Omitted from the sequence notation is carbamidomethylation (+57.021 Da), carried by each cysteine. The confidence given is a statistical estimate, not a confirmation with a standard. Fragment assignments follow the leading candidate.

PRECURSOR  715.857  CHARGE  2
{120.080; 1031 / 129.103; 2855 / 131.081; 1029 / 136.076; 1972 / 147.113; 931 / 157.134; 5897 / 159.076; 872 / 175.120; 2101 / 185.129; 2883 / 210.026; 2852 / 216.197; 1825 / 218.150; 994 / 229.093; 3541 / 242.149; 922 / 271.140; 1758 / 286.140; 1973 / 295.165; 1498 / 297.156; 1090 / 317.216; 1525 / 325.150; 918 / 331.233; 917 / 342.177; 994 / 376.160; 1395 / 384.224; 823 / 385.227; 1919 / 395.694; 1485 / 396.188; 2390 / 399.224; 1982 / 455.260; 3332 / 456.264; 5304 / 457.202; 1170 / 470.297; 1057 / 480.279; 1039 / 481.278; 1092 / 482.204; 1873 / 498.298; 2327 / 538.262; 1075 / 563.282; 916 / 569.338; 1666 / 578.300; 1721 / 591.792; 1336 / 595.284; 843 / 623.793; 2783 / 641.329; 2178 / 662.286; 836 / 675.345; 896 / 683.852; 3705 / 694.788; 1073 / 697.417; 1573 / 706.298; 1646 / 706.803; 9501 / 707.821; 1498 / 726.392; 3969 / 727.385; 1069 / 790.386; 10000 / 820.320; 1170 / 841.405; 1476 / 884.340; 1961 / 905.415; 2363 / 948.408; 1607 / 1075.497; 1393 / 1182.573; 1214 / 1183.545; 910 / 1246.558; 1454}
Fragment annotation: 129.103: y(1)-H2O+ | 147.113: y(1)+ | 157.134: a(2)+ | 185.129: b(2)+ | 229.093: int. GNG | 242.149: b(3)+ | 286.140: int. GLD | 342.177: int. IGNG | 395.694: y(6)++ | 396.188: b(5)-NH3+ | 538.262: y(9)++ | 563.282: y(10)-CH4SO++ | 578.300: y(4)+ | 591.792: y(11)-CH4SO++ | 595.284: y(10)++ | 623.793: y(11)++ | 641.329: b(7)+ | 683.852: p-CH4SO++ | 726.392: y(6)-CH4SO+ | 790.386: y(6)+ | 905.415: y(7)+
Call: AIGNGLDPDQM[+15.9949]RK (confidence 99%)
Modified residues: oxidation on M11
Intensity explained: 42%
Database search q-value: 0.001
Organism: Ectocarpus siliculosus
Order not fixed by the main ion series: A1-I2, G5-L6, P8-D9, Q10-R12

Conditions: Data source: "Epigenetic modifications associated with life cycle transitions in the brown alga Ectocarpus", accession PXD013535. The sample was taken from Ectocarpus siliculosus. Conditions of this sample: strain: Ec32; material: histones from isolated nuclei; extract: acid-extracted histones, SDS-PAGE gel band, protease digest. Digestion protease: trypsin. MS/MS on Q Exactive HF-X, fragmentation by HCD.